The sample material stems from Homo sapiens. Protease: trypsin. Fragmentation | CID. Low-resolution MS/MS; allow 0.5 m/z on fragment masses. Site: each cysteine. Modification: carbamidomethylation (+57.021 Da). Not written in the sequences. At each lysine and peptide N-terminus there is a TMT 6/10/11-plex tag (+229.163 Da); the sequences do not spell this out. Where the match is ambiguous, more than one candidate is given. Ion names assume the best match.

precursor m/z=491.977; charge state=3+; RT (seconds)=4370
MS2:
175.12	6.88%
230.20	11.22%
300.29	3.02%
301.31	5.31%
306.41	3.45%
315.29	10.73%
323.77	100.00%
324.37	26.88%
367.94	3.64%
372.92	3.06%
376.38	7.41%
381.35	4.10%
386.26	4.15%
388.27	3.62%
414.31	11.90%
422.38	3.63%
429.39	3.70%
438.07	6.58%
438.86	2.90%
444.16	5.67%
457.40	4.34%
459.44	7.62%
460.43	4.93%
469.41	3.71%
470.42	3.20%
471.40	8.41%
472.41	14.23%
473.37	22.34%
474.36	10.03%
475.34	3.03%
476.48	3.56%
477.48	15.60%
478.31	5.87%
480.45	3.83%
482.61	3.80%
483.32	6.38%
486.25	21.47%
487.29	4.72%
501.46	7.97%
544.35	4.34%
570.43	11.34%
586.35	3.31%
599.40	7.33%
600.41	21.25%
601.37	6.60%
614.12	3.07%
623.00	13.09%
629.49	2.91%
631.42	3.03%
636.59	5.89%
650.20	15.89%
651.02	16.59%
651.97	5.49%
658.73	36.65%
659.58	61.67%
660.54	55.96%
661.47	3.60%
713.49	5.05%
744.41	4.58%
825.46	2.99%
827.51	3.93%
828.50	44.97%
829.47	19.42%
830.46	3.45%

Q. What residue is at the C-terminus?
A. It is arginine (R).

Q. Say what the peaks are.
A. 175.12 (y1), 323.77 (y3++), 381.35 (y4++), 388.27 (b2), 600.41 (b4), 713.49 (b5), 828.50 (b6), 650.20 (b8++), 486.25 (precursor-H2O+++), 601.37 (b4 iso1), 829.47 (b6 iso1)

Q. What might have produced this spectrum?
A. GTVIIDNKR
Match confidence: 98%

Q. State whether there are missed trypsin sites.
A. Number missed: 1, directly after K8.

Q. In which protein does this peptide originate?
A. Serine/threonine-protein kinase 16 (STK16, O75716), residues 11 to 19.

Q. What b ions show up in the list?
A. b2, b4, b5, b6 and b8.

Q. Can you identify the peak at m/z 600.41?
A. The ion b4 accounts for m/z 600.41: the first 4 residues (GTVI), charge 1+.